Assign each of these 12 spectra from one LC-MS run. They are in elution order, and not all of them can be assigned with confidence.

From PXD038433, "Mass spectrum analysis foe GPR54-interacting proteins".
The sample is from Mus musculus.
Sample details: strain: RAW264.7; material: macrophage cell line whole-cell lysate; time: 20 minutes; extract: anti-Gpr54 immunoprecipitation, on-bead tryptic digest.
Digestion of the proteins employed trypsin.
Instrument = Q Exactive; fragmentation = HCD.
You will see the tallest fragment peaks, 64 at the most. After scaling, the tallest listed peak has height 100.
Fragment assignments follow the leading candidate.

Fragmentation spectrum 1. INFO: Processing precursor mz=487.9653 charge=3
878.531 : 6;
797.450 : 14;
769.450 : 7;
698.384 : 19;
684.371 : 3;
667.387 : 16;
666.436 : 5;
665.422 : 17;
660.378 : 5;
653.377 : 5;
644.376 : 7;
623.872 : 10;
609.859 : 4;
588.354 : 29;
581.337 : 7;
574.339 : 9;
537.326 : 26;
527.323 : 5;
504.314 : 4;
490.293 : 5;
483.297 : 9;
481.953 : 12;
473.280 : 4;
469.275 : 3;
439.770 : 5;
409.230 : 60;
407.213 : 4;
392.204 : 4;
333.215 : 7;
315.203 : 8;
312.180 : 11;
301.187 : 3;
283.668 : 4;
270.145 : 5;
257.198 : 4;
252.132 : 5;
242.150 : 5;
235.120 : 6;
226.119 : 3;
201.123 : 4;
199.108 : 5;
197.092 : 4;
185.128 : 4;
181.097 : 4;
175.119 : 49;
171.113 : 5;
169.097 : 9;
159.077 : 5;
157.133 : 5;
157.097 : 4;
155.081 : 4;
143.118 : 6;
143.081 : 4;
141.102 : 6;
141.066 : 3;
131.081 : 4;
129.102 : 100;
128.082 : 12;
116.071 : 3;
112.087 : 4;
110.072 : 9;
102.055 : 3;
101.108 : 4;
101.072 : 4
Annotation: nothing assigned
Candidate: none found

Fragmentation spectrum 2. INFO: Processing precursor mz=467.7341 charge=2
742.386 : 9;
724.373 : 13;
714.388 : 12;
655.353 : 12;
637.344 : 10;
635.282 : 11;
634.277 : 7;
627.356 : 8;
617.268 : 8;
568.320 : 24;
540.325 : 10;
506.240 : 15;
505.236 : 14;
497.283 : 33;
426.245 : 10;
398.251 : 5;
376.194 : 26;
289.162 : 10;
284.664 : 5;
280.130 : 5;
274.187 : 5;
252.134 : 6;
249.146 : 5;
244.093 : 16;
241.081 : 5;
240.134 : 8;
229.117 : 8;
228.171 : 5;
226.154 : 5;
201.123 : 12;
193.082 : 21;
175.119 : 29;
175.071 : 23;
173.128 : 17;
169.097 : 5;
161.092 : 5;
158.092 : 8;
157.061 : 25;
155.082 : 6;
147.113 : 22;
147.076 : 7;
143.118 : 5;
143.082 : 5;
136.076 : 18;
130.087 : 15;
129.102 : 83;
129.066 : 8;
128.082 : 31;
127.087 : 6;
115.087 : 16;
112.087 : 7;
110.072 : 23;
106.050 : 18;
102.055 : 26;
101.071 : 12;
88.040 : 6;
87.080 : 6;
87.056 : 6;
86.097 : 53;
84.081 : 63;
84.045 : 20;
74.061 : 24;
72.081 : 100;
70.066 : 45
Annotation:
mz,ion
106.050,y1 +S
193.082,y2 +S
426.245,b4
497.283,b5 +A
249.146,b5(2+)
568.320,b6 +A
284.664,b6(2+)
655.353,b7 +S
742.386,b8 +S
88.040,y1-H2O
175.071,y2-H2O
637.344,b7-H2O
724.373,b8-H2O
398.251,a4
540.325,a6
627.356,a7
714.388,a8
72.081,imm. V
112.087,imm. R-NH3
Candidate: [+27.9949]-RAAVAASSSS
Confidence: about even, 60%
Also possible: another sequence or form - about even, 40%

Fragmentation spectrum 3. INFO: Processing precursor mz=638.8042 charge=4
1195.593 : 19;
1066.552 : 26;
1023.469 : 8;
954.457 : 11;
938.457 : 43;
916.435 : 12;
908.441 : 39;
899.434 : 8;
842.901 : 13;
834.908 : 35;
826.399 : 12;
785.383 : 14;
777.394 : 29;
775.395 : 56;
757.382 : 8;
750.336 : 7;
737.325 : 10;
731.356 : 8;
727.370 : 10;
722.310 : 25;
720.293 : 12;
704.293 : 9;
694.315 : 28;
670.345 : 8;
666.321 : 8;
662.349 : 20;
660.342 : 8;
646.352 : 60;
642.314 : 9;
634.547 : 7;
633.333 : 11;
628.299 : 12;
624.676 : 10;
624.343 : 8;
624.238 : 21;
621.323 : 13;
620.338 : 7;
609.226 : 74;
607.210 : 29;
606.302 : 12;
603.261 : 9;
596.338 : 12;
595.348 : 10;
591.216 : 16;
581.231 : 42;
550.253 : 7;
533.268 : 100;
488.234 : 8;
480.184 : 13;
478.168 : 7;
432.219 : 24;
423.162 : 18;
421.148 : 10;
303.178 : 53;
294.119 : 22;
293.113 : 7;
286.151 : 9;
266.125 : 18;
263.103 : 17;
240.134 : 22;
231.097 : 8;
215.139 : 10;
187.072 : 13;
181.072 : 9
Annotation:
mz,ion
303.178,y2 +QR
432.219,y3 +E
533.268,y4 +T
646.352,y5 +I
775.395,y6 +E
938.457,y7 +Y
1066.552,y8 +K
1195.593,y9 +E
662.349,y10(2+) +K
777.394,y12(2+) +TE
834.908,y13(2+) +D
908.441,y14(2+) +F
181.072,b1 +[+43.0058]-H
624.238,b5
737.325,b6 +I
286.151,y2-NH3
757.382,y6-H2O
826.399,y13-NH3(2+)
899.434,y14-H2O(2+)
421.148,b3-NH3
478.168,b4-NH3
607.210,b5-NH3
720.293,b6-NH3
634.547,prec-NH3(4+)
187.072,internal EG
215.139,internal IT
231.097,internal TE
263.103,internal FD
293.113,internal YE
488.234,internal TEKE
550.253,internal EKYE
Candidate: [+43.0058]-HQEGEIFDTEKEKYEITEQR
Confidence: more likely than not, 80%
Also possible: another sequence or form - less likely, 20%

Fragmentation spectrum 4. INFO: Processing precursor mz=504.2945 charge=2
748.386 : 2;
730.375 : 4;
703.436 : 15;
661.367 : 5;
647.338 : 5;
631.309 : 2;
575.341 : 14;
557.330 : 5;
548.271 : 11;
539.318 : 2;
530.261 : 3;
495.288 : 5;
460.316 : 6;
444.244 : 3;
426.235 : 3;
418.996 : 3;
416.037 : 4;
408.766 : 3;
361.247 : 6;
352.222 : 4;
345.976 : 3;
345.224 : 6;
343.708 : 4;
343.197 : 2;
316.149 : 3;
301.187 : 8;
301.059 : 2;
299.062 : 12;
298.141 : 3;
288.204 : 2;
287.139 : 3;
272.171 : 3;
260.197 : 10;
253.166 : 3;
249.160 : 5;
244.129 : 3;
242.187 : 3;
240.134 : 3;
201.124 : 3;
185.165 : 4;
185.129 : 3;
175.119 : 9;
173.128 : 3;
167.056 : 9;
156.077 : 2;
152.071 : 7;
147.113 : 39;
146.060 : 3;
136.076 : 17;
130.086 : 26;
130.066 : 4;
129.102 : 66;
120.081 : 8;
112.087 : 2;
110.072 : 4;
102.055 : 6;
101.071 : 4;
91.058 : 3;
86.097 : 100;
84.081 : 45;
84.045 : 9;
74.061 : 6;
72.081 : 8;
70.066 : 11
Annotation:
mz,ion
147.113,y1 +K
260.197,y2 +L
361.247,y3 +T
460.316,y4 +V
575.341,y5 +D
703.436,y6 +K
352.222,y6(2+)
408.766,y7(2+) +L
548.271,b4
647.338,b5 +V
748.386,b6 +T
129.102,y1-H2O
130.086,y1-NH3
242.187,y2-H2O
557.330,y5-H2O
343.708,y6-NH3(2+)
287.139,b2-H2O
530.261,b4-H2O
730.375,b6-H2O
495.288,prec-H2O(2+)
173.128,internal VT-CO
201.124,internal VT
244.129,internal KD
298.141,internal DVT-H2O
316.149,internal DVT
343.197,internal KDV
444.244,internal KDVT
72.081,imm. V
74.061,imm. T
84.081,imm. K-NH3
86.097,imm. L/I
136.076,imm. Y
Candidate: [+27.9949]-YLKDVTLK
Confidence: highly likely, 90%
Also possible: none
Elemental formula: C47H78N10O14

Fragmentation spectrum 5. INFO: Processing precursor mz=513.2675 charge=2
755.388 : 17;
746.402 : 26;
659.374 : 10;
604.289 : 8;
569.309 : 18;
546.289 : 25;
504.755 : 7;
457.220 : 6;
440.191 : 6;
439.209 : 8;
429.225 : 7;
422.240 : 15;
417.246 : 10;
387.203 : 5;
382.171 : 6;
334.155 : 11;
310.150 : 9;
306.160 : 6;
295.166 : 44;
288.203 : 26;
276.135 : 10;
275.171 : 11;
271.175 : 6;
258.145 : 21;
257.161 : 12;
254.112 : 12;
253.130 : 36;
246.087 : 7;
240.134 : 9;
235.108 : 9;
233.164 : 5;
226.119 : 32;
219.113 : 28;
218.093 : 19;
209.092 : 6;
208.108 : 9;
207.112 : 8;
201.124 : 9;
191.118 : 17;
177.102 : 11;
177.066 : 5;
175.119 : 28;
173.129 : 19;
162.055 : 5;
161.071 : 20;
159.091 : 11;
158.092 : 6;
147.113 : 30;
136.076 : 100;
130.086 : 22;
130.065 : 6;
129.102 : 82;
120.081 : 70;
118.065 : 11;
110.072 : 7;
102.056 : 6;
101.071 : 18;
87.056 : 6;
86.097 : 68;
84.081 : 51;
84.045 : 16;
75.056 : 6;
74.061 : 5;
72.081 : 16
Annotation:
mz,ion
147.113,y1 +K
275.171,y2 +Q
422.240,y3 +F
569.309,y4 +F
755.388,y5 +W
457.220,b3 +[+27.9949]-NKW
604.289,b4 +F
129.102,y1-H2O
130.086,y1-NH3
257.161,y2-H2O
258.145,y2-NH3
253.130,b2-H2O
254.112,b2-NH3
439.209,b3-H2O
440.191,b3-NH3
429.225,a3
504.755,prec-NH3(2+)
84.045,imm. Q-NH3
84.081,imm. K-NH3
87.056,imm. N
101.071,imm. Q
120.081,imm. F
159.091,imm. W
Candidate: [+27.9949]-NKWFFQK
Confidence: highly likely, 90%
Also possible: none
Elemental formula: C51H68N12O11

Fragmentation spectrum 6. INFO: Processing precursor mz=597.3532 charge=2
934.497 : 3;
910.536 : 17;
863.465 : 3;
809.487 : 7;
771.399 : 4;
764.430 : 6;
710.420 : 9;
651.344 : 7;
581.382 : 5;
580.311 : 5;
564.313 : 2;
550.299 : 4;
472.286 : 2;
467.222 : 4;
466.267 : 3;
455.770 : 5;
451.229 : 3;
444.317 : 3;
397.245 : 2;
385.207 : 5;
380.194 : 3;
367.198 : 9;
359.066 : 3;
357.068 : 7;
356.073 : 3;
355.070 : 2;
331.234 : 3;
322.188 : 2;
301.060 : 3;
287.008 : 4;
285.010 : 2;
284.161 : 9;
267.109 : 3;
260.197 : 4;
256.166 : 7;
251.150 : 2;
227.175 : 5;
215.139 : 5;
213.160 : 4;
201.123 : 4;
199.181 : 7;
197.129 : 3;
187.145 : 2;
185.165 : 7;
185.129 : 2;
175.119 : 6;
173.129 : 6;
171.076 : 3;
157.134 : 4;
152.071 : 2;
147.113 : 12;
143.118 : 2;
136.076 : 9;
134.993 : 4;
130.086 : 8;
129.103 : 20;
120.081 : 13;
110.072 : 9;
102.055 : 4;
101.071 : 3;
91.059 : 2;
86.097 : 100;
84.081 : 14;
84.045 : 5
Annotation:
mz,ion
147.113,y1 +K
260.197,y2 +I
331.234,y3 +A
444.317,y4 +L
581.382,y5 +H
710.420,y6 +E
809.487,y7 +V
910.536,y8 +T
455.770,y8(2+)
171.076,b2 +[+27.9949]-AA
284.161,b3 +I
385.207,b4 +T
863.465,b8
934.497,b9 +A
129.103,y1-H2O
130.086,y1-NH3
367.198,b4-H2O
466.267,b5-H2O
256.166,a3
157.134,internal AI-CO
173.129,internal TV-CO
185.129,internal AI
187.145,internal IT-CO
197.129,internal IT-H2O
201.123,internal TV
215.139,internal IT
251.150,internal HL
267.109,internal EH
322.188,internal HLA
380.194,internal EHL
451.229,internal EHLA
467.222,internal TVEH
84.045,imm. E-H2O
84.081,imm. K-NH3
86.097,imm. L/I
102.055,imm. E
110.072,imm. H
Candidate: [+27.9949]-AAITVEHLAIK
Confidence: highly likely, 85%
Also possible: another sequence or form - less likely, 15%
Elemental formula: C54H92N14O16

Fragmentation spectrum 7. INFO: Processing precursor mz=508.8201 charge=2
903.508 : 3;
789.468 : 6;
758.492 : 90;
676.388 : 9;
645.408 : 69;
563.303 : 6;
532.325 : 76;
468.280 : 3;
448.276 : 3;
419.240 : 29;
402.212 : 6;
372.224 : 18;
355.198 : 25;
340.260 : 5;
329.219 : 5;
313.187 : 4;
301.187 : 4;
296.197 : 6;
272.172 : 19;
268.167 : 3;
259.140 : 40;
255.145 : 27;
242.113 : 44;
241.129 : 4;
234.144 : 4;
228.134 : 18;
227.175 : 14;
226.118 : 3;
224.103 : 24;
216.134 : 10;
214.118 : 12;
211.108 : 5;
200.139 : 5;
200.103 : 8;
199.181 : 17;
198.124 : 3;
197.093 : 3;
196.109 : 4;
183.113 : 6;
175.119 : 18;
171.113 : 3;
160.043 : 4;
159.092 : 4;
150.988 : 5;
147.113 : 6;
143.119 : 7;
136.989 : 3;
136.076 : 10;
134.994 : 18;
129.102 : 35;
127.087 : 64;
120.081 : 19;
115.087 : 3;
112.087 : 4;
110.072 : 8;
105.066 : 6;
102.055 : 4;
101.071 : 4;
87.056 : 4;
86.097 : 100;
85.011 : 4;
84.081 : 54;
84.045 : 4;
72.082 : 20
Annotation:
mz,ion
175.119,y1 +R
272.172,y2 +P
419.240,y3 +F
532.325,y4 +L
645.408,y5 +I
758.492,y6 +L
259.140,b2 +[+43.0058]-SK
372.224,b3 +L
255.145,y2-NH3
402.212,y3-NH3
241.129,b2-H2O
242.113,b2-NH3
355.198,b3-NH3
468.280,b4-NH3
199.181,internal LI-CO
227.175,internal LI
340.260,internal LIL
84.081,imm. K-NH3
86.097,imm. L/I
112.087,imm. R-NH3
120.081,imm. F
Candidate: [+43.0058]-SKLILFPR
Confidence: about even, 55%
Also possible: SK[+43.0058]LILFPR - less likely, 35%

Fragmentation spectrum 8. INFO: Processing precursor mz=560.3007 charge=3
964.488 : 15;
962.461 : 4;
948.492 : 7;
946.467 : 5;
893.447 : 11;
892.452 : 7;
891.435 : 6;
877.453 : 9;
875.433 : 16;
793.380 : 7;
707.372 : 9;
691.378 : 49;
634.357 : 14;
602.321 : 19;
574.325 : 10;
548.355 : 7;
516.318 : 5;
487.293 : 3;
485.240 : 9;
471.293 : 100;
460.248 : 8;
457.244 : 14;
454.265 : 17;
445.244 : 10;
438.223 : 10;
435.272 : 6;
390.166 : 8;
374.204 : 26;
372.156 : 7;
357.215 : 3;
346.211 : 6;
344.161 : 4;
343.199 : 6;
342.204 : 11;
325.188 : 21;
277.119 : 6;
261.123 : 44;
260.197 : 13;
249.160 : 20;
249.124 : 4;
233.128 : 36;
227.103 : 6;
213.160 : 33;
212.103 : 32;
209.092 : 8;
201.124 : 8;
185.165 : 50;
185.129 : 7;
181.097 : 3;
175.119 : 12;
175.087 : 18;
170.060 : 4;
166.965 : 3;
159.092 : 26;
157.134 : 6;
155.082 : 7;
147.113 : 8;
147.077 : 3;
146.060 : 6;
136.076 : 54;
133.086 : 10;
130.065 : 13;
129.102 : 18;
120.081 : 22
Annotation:
mz,ion
147.113,y1 +K
260.197,y2 +L
471.293,y4 +PN
634.357,y5 +Y
691.378,y6 +G
893.447,y7 +W[+15.9949]
964.488,y8 +A
213.160,b2 +IV
342.204,b3 +E
602.321,b5 +PY
129.102,y1-H2O
357.215,y3-NH3
454.265,y4-NH3
185.165,a2
574.325,a5
157.134,internal IA-CO
185.129,internal IA
209.092,internal EP-H2O
212.103,internal PN
227.103,internal EP
233.128,internal PY-CO
261.123,internal PY
325.188,internal PNL
372.156,internal EPY-H2O
374.204,internal PYI
390.166,internal EPY
445.244,internal PYIA
136.076,imm. Y
159.092,imm. W
Candidate: IVEPYIAW[+15.9949]GYPNLK
Confidence: more likely than not, 70%
Also possible: another sequence or form - less likely, 30%

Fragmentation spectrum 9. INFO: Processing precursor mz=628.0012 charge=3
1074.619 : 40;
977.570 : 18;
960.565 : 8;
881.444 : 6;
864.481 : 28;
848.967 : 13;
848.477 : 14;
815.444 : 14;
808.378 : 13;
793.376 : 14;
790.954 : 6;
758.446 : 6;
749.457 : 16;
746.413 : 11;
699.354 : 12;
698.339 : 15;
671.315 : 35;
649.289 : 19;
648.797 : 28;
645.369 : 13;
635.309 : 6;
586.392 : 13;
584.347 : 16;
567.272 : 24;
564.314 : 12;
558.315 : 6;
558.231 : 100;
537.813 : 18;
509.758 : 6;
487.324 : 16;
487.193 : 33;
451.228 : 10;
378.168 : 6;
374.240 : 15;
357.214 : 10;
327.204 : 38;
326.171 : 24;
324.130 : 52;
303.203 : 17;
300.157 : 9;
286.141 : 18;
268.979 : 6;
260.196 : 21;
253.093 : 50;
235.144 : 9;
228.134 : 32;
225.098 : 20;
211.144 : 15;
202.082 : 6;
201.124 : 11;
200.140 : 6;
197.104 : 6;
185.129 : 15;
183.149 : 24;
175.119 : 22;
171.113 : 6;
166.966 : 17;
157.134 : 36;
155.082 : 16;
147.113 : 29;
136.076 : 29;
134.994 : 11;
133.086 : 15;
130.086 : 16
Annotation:
mz,ion
147.113,y1 +K
260.196,y2 +L
374.240,y3 +N
487.324,y4 +L
586.392,y5 +V
749.457,y6 +Y
864.481,y7 +D
977.570,y8 +L
1074.619,y9 +P
537.813,y9(2+)
253.093,b2 +[+27.9949]-SH
324.130,b3 +A
487.193,b4 +Y
558.231,b5 +A
671.315,b6 +I
808.378,b7 +H
509.758,b9(2+) +PL
567.272,b10(2+) +D
648.797,b11(2+) +Y
698.339,b12(2+) +V
130.086,y1-NH3
357.214,y3-NH3
225.098,a2
157.134,internal AI-CO
183.149,internal PL-CO
185.129,internal AI
200.140,internal LN-CO
211.144,internal PL
228.134,internal LN
326.171,internal PLD
327.204,internal VLN
378.168,internal DYV
136.076,imm. Y
Candidate: [+27.9949]-SHAYAIHPLDYVLNLK
Confidence: highly likely, 85%
Also possible: another sequence or form - less likely, 15%
Elemental formula: C88H132N22O24

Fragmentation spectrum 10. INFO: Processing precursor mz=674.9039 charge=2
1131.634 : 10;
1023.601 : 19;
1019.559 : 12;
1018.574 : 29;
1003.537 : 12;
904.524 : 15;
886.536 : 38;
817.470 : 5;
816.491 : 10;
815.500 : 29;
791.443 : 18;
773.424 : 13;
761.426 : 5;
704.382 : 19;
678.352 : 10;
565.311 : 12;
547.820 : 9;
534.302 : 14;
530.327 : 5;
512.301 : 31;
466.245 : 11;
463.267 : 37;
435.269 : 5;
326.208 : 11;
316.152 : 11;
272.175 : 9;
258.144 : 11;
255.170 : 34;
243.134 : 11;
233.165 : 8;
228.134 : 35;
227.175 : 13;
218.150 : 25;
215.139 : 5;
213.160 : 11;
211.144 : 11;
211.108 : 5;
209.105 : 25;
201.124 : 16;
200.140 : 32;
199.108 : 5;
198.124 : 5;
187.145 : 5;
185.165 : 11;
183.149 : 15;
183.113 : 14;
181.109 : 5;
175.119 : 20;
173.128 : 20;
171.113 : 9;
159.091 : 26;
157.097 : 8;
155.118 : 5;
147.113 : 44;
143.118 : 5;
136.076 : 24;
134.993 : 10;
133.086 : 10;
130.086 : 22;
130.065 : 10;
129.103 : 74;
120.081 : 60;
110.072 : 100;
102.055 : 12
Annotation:
mz,ion
147.113,y1 +K
218.150,y2 +A
815.500,y8
886.536,y9 +A
1023.601,y10 +H
512.301,y10(2+)
547.820,y11(2+) +A
255.170,b2 +[+27.9949]-LI
326.208,b3 +A
463.267,b4 +H
534.302,b5 +A
678.352,b7 +GS
791.443,b8 +L
904.524,b9 +L
1018.574,b10 +N
129.103,y1-H2O
130.086,y1-NH3
200.140,y2-H2O
201.124,y2-NH3
773.424,b8-H2O
227.175,a2
435.269,a4
181.109,internal AH-CO
209.105,internal AH
228.134,internal LN
258.144,internal GSL
110.072,imm. H
Candidate: [+27.9949]-LIAHAGSLLNLAK
Confidence: highly likely, 85%
Also possible: another sequence or form - less likely, 15%
Elemental formula: C61H105N17O17

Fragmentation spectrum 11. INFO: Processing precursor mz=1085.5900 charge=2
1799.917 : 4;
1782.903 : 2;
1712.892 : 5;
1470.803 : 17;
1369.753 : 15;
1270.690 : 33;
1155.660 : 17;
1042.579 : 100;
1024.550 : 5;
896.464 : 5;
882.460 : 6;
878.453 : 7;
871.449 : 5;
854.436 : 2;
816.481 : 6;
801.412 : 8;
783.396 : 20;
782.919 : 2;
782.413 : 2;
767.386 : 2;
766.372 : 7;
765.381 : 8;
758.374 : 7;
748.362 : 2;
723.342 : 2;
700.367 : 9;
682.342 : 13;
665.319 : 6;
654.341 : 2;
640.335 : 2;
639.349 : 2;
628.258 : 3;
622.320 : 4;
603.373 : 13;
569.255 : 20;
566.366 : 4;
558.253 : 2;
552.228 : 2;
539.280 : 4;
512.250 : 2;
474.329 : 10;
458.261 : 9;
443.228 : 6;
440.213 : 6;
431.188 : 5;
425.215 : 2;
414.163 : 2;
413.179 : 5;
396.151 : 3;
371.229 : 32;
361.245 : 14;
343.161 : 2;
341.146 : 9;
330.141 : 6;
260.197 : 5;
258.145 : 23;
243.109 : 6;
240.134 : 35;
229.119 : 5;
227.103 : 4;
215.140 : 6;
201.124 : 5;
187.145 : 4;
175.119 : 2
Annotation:
mz,ion
260.197,y2 +LK
361.245,y3 +T
474.329,y4 +I
603.373,y5 +E
816.481,y7 +NV
1042.579,y9 +PE
1155.660,y10 +I
1270.690,y11 +D
1369.753,y12 +V
1470.803,y13 +T
1712.892,y15 +NQ
258.145,b2 +[+43.0058]-TI
371.229,b3 +L
458.261,b4 +S
700.367,b6 +NQ
801.412,b7 +T
1782.903,y16-NH3
240.134,b2-H2O
783.396,b7-H2O
882.460,b8-H2O
187.145,internal IT-CO
201.124,internal LS
215.140,internal IT
227.103,internal PE
229.119,internal DI
243.109,internal NQ
330.141,internal SNQ
341.146,internal PEN
343.161,internal ENV
431.188,internal SNQT
440.213,internal PENV
443.228,internal LSNQ
569.255,internal PENVE
682.342,internal PENVEI
Candidate: [+43.0058]-TILSNQTVDIPENVEITLK
Confidence: highly likely, 85%
Also possible: another sequence or form - less likely, 15%
Elemental formula: C94H160N24O34

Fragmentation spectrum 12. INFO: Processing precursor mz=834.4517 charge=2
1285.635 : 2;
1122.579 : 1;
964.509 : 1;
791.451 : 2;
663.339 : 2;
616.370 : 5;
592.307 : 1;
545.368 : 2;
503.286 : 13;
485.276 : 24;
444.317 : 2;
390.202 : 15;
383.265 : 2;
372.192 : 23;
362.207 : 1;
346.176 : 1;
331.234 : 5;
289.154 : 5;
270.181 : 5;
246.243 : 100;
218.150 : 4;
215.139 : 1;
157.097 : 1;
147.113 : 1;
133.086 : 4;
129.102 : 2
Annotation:
mz,ion
592.307,y6
663.339,y7 +A
964.509,y10 +STL
1122.579,y12 +SA
1285.635,y13 +Y
157.097,b1 +[+43.0058]-L
270.181,b2 +L
383.265,b3 +I
129.102,a1
Candidate: [+43.0058]-LLIYSASTLASGVSSR
Confidence: about even, 40%
Also possible: another sequence or form - about even, 60%